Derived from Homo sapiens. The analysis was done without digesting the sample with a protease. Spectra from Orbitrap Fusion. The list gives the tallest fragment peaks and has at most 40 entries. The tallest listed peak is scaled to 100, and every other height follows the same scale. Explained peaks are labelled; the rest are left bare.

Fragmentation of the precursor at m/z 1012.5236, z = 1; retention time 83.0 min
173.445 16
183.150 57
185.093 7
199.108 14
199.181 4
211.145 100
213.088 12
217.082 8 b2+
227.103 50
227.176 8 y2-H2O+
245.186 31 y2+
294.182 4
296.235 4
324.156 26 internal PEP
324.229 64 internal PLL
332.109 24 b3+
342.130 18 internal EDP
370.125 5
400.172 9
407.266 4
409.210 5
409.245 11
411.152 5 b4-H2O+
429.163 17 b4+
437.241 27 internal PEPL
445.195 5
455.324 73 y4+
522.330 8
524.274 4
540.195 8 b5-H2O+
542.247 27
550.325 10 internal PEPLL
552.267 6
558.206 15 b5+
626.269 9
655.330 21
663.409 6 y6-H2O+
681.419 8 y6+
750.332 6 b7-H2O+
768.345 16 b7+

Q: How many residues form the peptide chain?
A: It contains 9 residues.

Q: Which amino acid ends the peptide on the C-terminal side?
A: Leucine or isoleucine [L/I].

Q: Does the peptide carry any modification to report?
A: No, there is none to report.

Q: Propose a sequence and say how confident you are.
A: SEDPEPLLL
Confidence: 99%

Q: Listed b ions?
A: b2, b3, b4, b5 and b7.

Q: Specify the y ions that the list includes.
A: y2, y4 and y6.

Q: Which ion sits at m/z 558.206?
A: The identity of the m/z 558.206 peak is b5+: the first 5 residues (SEDPE), charge 1+.

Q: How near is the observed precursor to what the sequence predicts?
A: The computed m/z is 1012.5197; the error is therefore +3.8 ppm.